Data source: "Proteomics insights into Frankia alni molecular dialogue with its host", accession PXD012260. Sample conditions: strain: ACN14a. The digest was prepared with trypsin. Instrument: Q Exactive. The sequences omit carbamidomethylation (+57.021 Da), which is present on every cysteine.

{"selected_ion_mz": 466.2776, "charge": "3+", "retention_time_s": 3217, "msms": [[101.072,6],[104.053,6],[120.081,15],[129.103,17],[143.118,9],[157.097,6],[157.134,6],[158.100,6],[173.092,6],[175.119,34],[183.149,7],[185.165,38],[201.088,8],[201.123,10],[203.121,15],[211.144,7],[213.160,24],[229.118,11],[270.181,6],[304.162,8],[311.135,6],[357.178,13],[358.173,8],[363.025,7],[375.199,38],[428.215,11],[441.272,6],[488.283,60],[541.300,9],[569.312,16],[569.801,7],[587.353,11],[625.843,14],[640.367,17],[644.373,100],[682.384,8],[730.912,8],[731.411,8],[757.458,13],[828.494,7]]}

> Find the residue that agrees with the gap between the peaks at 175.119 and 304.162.
The step is 129.043; glutamate (E) has residue mass 129.043 and matches it.

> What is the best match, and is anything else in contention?
VIVEQAIGVLAER
Confidence: almost certain

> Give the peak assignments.
immonium Q at 101.072 | int(GV-CO) at 129.103 | int(GV) at 157.097 | int(AE-CO) at 173.092 | y1 at 175.119 | a2 at 185.165 | int(AE) at 201.088 | int(VE-CO) at 201.123 | b2 at 213.160 | int(VE) at 229.118 | int(IGV) at 270.181 | y2 at 304.162 | int(VEQ) at 357.178 | y3-NH3 at 358.173 | y3 at 375.199 | int(VEQA) at 428.215 | b4 at 441.272 | y4 at 488.283 | y5 at 587.353 | b6 at 640.367 | y6 at 644.373 | y7 at 757.458 | y8 at 828.494

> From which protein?
ANTAR domain-containing protein (FRAAL6040, Q0RD10), residues 488 to 500.